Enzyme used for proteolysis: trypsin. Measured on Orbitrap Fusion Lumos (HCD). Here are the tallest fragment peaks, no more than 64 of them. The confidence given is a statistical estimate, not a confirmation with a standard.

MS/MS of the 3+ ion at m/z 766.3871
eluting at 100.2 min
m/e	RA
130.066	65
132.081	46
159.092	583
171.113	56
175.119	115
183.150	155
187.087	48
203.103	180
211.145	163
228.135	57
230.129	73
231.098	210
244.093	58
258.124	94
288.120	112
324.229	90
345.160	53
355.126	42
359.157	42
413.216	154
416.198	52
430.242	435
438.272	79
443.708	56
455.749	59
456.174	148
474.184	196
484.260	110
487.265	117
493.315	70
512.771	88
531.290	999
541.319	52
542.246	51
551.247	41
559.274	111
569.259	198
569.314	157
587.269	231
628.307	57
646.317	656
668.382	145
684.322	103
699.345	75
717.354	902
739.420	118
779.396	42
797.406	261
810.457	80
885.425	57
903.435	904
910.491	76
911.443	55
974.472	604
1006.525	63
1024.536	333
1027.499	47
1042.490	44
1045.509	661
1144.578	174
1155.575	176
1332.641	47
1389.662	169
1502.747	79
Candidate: unassigned